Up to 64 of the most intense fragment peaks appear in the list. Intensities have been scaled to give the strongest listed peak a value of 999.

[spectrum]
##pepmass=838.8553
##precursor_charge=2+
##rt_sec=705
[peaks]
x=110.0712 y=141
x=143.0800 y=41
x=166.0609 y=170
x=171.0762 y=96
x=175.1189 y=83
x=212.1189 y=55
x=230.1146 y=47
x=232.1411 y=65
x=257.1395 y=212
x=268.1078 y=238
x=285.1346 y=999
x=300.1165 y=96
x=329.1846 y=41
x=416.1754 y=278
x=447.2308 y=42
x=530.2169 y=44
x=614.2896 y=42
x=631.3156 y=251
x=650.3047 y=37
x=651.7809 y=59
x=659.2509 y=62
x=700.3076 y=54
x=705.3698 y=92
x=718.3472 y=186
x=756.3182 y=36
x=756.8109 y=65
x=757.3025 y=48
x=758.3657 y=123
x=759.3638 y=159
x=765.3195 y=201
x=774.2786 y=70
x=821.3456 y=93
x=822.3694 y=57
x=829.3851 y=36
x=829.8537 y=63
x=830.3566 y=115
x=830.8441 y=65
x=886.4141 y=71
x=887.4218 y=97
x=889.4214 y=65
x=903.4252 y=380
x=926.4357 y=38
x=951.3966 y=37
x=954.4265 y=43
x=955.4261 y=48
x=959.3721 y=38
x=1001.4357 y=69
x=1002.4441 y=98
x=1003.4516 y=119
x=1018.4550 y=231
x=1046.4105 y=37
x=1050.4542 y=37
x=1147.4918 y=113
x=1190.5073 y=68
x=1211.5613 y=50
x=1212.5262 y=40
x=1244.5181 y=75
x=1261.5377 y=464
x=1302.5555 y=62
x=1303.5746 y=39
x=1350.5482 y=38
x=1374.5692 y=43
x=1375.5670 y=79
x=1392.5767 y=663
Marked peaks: 285.1346 b2; 1392.5767 y13; 1261.5377 y12; 903.4252 y9; 416.1754 b3; 631.3156 y6; 1018.4550 y10; 257.1395 a2; 765.3195 y14^2; 718.3472 y7; 110.0712 immonium H; 830.3566 precursor-18^2 13C; 1147.4918 y11; 175.1189 y1; 1375.5670 y13-17; 1244.5181 y12-17; 774.2786 b6; 1001.4357 y10-17; 756.8109 y14-17^2; 232.1411 y2; 829.8537 precursor-18^2; 530.2169 b4; 1374.5692 y13-18; 614.2896 y6-17; 447.2308 y4; 959.3721 b8; 1046.4105 b9; 756.3182 y14-18^2; 829.3851 y8-17
Plausible peptides:
1. FHMNEDGQSPSSQGR (0.99)
Calculated monoisotopic mass: 1675.7009 Da
Error: -2.9 ppm
Share of listed intensity explained: 66%
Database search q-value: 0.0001
Protein: Repetin (RPTN, A0A3Q1M4I0)
Location: 1175-1189
Protein's organism: Bos taurus
Observed mass: 1675.696 Da
Residues whose order the peaks leave open: G7-Q8, P10-S11, S12-Q13

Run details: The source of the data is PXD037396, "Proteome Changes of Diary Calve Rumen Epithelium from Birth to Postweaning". The sample under study is from Bos taurus. Experimental condition: strain: Holstein; material: rumen epithelium. Proteins were cut into peptides with trypsin. Fragmentation by HCD; spectra measured on Q Exactive HF.